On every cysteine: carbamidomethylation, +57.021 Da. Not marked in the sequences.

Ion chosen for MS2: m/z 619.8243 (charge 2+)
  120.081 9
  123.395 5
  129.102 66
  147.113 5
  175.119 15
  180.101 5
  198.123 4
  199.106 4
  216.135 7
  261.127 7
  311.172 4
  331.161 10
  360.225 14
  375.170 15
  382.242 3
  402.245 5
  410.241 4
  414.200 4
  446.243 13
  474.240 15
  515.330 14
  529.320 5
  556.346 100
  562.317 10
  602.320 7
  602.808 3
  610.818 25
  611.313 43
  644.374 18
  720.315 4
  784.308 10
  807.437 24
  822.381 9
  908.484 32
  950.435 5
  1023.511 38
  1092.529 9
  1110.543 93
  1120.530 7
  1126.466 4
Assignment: KSDTYELQVR (99%)
Chemical formula: C53H87N15O19
Calculated monoisotopic mass: 1237.6303 Da
Matched intensity: 51%
Backbone bonds with an ion: 8 of 9
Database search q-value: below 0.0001
Neutral mass: 1237.634 Da
Fragment annotation: {"175.119": "y1", "198.123": "b2-H2O", "199.106": "b2-NH3", "216.135": "b2", "331.161": "b3", "402.245": "y3", "414.200": "b4-H2O", "515.330": "y4", "610.818": "precursor-H2O^2", "611.313": "precursor-NH3^2", "644.374": "y5", "807.437": "y6", "908.484": "y7", "1023.511": "y8", "1092.529": "y9-H2O", "1110.543": "y9"}

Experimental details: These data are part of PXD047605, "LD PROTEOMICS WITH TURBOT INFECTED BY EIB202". Sample species: Scophthalmus maximus. Conditions of this sample: material: liver lipid droplets; time: 48 hours post-injection; treatment: PBS injection (control). The digesting enzyme was trypsin. MS instrument: Q Exactive HF | fragmentation: HCD.